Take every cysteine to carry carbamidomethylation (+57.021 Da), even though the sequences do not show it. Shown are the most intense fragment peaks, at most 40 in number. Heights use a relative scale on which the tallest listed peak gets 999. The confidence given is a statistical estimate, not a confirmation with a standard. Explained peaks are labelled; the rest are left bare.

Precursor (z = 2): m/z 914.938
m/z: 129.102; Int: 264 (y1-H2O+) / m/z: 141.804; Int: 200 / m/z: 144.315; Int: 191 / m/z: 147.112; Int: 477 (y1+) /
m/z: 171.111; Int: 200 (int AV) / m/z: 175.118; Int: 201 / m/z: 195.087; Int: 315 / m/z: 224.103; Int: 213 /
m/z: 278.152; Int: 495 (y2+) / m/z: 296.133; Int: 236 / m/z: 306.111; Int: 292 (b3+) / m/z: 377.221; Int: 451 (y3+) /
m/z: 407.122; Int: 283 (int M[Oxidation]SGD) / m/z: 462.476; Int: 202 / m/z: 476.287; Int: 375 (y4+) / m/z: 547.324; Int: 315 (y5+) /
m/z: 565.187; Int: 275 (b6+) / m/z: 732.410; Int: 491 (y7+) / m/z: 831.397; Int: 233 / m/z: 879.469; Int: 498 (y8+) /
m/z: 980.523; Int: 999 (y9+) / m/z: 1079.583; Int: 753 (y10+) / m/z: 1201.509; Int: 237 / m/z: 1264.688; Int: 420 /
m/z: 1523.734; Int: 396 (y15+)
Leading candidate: SAM[Oxidation]SGDGQVTFGQAVVMK
Confidence in the match: good
Modified residues: oxidation on M3
Chemical formula: C76H125N21O27S2
Theoretical neutral mass: 1827.8495 Da
Explained intensity: 73%
Cleavages seen: 11 of 17
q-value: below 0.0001
From protein: ATP-dependent protease subunit HslV (hslV, A0ABM5LWG7)
Protein positions: 18-35
Neutral mass: 1827.861 Da
Residues whose order the peaks leave open: S1-M3, S4-D6, G7-Q8, G12-Q13

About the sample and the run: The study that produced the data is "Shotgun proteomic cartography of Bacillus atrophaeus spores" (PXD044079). Origin (species): Bacillus atrophaeus ATCC 9372. The proteins were cleaved with trypsin. MS instrument: Q Exactive HF.